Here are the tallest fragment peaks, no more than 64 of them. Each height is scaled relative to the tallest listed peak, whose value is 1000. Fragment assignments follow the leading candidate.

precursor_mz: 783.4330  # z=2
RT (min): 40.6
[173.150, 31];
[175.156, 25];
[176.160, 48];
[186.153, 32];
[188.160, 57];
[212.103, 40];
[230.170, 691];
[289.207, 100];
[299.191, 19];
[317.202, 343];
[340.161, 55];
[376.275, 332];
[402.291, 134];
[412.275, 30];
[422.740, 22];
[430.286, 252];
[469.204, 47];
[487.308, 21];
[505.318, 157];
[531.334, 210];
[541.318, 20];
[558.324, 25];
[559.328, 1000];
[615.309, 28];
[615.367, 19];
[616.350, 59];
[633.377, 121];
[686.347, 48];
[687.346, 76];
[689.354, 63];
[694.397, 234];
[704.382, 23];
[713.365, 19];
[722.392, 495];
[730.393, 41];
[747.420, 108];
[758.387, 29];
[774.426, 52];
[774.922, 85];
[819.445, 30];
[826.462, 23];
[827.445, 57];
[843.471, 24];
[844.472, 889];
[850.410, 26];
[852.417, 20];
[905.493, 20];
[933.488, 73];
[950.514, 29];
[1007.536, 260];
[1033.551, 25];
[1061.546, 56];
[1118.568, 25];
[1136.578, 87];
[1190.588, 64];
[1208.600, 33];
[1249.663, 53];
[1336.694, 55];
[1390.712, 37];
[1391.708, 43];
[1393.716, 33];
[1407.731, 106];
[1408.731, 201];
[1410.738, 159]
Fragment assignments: {"internal PN": 212.103, "intact tag": 230.170, "a1": 289.207, "b1": 317.202, "internal PNQ": 340.161, "y1": 376.275, "a2": 402.291, "b2-H2O": 412.275, "y5(2+)": 422.740, "b2": 430.286, "internal PNQE": 469.204, "y2-H2O": 487.308, "y2": 505.318, "a3": 531.334, "b3-H2O": 541.318, "b3": 559.328, "y3-H2O": 615.367, "y3-NH3": 616.350, "y3": 633.377, "a4": 694.397, "b4-H2O": 704.382, "b4": 722.392, "y4-NH3": 730.393, "y4": 747.420, "precursor-H2O(2+)": 774.426, "precursor-NH3(2+)": 774.922, "b5": 819.445, "y5-H2O": 826.462, "y5-NH3": 827.445, "y5": 844.472, "a6": 905.493, "b6": 933.488, "y6": 1007.536, "a7": 1033.551, "b7": 1061.546, "y7-H2O": 1118.568, "y7": 1136.578, "b8": 1190.588, "y8": 1249.663}
Best hit: [TMT6plex]-SLEYPNQEK[TMT6plex] (99%)
Modified residues: a TMT 6/10/11-plex tag on the N-terminus and a TMT 6/10/11-plex tag on K9
Calculated mass: 1564.8503 Da
Share of listed intensity explained: 83%
Bonds covered: 8 of 8

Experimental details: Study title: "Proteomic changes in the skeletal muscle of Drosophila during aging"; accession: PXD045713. The sample was prepared from Drosophila melanogaster. Sample details: run type: fraction series; strain: w1118; material: thorax (skeletal muscle), male; mixed conditions: age 1 week and 8 weeks; fraction: 12. Protein digestion was performed with trypsin. For these measurements the instrument was Orbitrap Fusion and fragmentation was done by HCD.